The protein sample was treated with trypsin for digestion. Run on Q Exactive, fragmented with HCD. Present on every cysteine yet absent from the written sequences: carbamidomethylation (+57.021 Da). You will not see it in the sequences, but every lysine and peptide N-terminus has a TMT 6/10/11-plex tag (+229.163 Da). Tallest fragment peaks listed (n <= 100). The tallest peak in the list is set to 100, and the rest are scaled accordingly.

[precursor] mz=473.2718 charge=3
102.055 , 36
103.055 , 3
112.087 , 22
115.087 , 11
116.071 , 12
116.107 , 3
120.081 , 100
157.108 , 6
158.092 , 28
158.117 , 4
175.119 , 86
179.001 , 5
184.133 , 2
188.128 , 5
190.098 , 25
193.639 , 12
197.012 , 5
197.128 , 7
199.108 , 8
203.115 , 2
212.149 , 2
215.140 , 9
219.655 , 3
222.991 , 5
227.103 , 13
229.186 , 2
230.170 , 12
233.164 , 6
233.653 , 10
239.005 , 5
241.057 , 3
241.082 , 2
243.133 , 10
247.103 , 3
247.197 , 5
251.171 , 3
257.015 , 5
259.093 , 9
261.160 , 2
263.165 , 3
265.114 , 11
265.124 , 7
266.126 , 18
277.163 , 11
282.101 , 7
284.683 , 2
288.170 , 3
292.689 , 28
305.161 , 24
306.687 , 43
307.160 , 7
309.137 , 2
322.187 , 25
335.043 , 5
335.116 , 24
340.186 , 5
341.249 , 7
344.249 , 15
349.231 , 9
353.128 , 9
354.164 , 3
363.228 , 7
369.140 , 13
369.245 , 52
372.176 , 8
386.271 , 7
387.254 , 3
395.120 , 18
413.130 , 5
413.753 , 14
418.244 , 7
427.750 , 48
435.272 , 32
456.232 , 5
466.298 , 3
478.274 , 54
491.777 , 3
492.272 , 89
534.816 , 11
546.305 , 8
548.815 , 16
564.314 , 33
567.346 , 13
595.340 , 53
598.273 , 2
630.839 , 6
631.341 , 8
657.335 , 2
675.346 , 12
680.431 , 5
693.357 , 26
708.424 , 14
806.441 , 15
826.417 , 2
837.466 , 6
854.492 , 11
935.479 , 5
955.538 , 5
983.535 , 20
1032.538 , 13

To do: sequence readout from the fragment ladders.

In neutral form, the 3+ precursor at m/z 473.2718 has a mass of 1416.794 Da.

The y series goes from the C-terminus, and its starting value is water plus a proton (19.018):
y1 175.119: +156.101 = R
y2 322.187: +147.068 = F
y3 435.272: +113.085 = L/I
y4 564.314: +129.042 = E
y5 693.357: +129.043 = E
y6 806.441: +113.084 = L/I
y7 935.479: +129.038 = E
y8 1032.538: +97.059 = P
From the last y ion up to MH+: 385.26 = R with the terminal +229.16

Starting from a proton (1.007), the b series reads from the N-terminus:
b1 386.271: +385.264 = R with the terminal +229.16
b 854.492: +468.221 = a gap that this step does not resolve
b 983.535: +129.043 = E
Difference between MH+ less water and the last b ion: 416.26 = a gap that this step does not resolve

Answer: the peptide is RPELEEIFR, with calculated mass 1416.793 Da. The ladders do not distinguish L from I.

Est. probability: 0.99
Peak identities: immonium E 102.055 | immonium R-NH3 112.087 | immonium F 120.081 | y1-H2O 157.108 | y1-NH3 158.092 | y1 175.119 | b1^2+ 193.639 | internal PE-CO 199.108 | internal EL-CO 215.140 | internal PE 227.103 | cleaved tag 230.170 | internal IF-CO 233.164 | b2-NH3^2+ 233.653 | internal EE-H2O 241.082 | internal EL 243.133 | internal EE 259.093 | internal IF 261.160 | y2-NH3 305.161 | b3^2+ 306.687 | y2 322.187 | internal PEL 340.186 | internal ELE-H2O 354.164 | b4^2+ 363.228 | internal ELE 372.176 | b1 386.271 | y3-NH3 418.244 | b5^2+ 427.750 | y3 435.272 | b2-NH3 466.298 | b6^2+ 492.272 | y4-H2O 546.305 | b7^2+ 548.815 | y4 564.314 | b3-NH3 595.340 | internal PELEE 598.273 | y5-H2O 675.346 | y5 693.357 | b4-NH3 708.424 | y6 806.441 | b5-NH3 837.466 | b5 854.492 | y7 935.479 | a6 955.538 | b6 983.535 | y8 1032.538